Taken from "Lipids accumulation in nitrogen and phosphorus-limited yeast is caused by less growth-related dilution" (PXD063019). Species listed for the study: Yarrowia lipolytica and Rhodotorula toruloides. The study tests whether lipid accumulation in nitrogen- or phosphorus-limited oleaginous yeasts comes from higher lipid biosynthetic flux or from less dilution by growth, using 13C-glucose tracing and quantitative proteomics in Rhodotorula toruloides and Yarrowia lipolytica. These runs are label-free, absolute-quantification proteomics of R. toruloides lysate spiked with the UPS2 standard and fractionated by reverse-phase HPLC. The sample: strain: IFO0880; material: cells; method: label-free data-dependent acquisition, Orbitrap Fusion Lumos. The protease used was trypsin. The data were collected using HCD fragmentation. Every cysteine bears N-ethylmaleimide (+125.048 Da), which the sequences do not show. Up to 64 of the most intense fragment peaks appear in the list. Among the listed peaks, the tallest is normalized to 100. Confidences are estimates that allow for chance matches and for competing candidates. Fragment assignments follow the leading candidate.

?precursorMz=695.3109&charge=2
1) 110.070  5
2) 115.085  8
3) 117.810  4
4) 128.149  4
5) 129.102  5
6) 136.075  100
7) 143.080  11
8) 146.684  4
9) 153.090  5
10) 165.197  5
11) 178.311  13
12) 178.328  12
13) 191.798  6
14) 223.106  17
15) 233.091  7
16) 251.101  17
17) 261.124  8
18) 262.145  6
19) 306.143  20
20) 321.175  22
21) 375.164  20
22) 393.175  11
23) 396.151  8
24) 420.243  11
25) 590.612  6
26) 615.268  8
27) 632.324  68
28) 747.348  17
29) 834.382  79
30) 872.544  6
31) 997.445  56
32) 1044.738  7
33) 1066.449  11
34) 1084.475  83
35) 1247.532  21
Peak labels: y3 +SSK = 321.175, y4 +V = 420.243, y6 +PD = 632.324, y7 +D = 747.348, y8 +S = 834.382, y9 +Y = 997.445, y10 +S = 1084.475, y11 +Y = 1247.532, b2 +AA = 143.080, b3 +Y = 306.143, b4 +S = 393.175, y1-18 = 129.102, y11-18^2 = 615.268, b4-18 = 375.164, a2 = 115.085, int(YS-28) = 223.106, int(YS-18) = 233.091, int(YS) = 251.101, Y immonium = 136.075
Interpretation: AAYSYSDPDVSSK, 0.99
Molecular formula: C60H88N14O24
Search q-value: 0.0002
Residues the ladder does not order: P8-D9, S11-K13